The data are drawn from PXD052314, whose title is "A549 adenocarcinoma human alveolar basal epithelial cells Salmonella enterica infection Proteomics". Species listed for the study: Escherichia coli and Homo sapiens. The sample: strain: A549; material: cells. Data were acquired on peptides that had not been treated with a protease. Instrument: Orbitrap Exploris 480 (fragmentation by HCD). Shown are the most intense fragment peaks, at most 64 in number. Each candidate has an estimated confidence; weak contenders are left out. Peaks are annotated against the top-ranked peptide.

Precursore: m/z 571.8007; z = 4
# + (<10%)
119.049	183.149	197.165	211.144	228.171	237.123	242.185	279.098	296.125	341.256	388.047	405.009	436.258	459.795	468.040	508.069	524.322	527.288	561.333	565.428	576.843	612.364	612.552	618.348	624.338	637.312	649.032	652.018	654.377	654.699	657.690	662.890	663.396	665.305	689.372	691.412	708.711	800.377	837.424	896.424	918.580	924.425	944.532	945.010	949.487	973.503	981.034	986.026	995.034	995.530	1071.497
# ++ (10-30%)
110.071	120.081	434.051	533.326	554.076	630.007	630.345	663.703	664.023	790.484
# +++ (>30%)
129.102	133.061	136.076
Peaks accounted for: 133.06 y1; 296.13 y2; 228.17 b2; 341.26 b3; 790.48 b7; 918.58 b8; 459.80 b8++; 533.33 b9++; 576.84 b10++; 612.36 b11++; 662.89 b12++; 630.01 b16+++; 995.03 b17++; 663.70 b17+++; 279.10 y2-NH3; 896.42 y7-CH4SO; 211.14 b2-NH3; 524.32 b9-H2O++; 654.38 b12-NH3++; 986.03 b17-H2O++; 242.19 int(IK); 120.08 imm F; 136.08 imm Y; 630.35 b16+++ 13C; 663.40 b12++ 13C; 995.53 b17++ 13C
Leading candidate: KVIKSYAKFSATPRYM[Oxidation]TYN
How sure: 0.99
Other contenders: none close
Formula: C105H162N26O29S
Calculated monoisotopic mass: 2283.1722 Da
Share of listed intensity explained: 52%
Bond coverage: 11 of 18
Residues the ladder does not order: K1-V2, K4-A7, P13-M16